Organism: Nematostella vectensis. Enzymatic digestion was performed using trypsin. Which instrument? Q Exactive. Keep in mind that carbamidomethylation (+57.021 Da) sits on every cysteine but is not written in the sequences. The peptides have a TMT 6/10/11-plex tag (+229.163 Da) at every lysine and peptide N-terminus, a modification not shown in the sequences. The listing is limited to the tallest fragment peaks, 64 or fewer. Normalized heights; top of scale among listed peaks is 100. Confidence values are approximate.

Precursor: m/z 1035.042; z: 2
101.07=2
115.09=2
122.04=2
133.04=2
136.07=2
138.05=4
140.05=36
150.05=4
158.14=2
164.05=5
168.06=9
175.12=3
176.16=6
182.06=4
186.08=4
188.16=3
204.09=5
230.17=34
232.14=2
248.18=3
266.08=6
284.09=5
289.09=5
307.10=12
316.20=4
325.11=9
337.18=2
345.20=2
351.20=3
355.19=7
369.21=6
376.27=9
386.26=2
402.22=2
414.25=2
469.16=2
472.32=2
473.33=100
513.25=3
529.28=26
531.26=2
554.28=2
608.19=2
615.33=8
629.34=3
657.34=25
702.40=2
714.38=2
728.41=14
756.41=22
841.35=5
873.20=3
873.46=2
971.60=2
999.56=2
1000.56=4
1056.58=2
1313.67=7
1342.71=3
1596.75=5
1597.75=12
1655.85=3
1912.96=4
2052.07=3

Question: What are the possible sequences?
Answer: PSDQVPCGPSINDPK
Conf.: very strong, 99%

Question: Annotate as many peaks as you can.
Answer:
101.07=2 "imm(Q)"
115.09=2 "unassigned"
122.04=2 "unassigned"
133.04=2 "imm(C(cam))"
136.07=2 "unassigned"
138.05=4 "unassigned"
140.05=36 "unassigned"
150.05=4 "unassigned"
158.14=2 "unassigned"
164.05=5 "unassigned"
168.06=9 "unassigned"
175.12=3 "unassigned"
176.16=6 "unassigned"
182.06=4 "unassigned"
186.08=4 "unassigned"
188.16=3 "unassigned"
204.09=5 "unassigned"
230.17=34 "intact tag"
232.14=2 "unassigned"
248.18=3 "unassigned"
266.08=6 "unassigned"
284.09=5 "unassigned"
289.09=5 "unassigned"
307.10=12 "unassigned"
316.20=4 "unassigned"
325.11=9 "unassigned"
337.18=2 "unassigned"
345.20=2 "unassigned"
351.20=3 "unassigned"
355.19=7 "unassigned"
369.21=6 "unassigned"
376.27=9 "y1"
386.26=2 "a2"
402.22=2 "unassigned"
414.25=2 "b2"
469.16=2 "unassigned"
472.32=2 "unassigned"
473.33=100 "y2"
513.25=3 "unassigned"
529.28=26 "b3"
531.26=2 "unassigned"
554.28=2 "unassigned"
608.19=2 "unassigned"
615.33=8 "unassigned"
629.34=3 "a4"
657.34=25 "b4"
702.40=2 "y4"
714.38=2 "unassigned"
728.41=14 "a5"
756.41=22 "b5"
841.35=5 "unassigned"
873.20=3 "unassigned"
873.46=2 "unassigned"
971.60=2 "unassigned"
999.56=2 "y7"
1000.56=4 "unassigned"
1056.58=2 "y8"
1313.67=7 "y10"
1342.71=3 "unassigned"
1596.75=5 "b13"
1597.75=12 "unassigned"
1655.85=3 "unassigned"
1912.96=4 "unassigned"
2052.07=3 "unassigned"

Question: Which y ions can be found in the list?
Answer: y1, y2, y4, y7, y8 and y10.

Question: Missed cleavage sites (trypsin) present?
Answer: Missed sites: 0.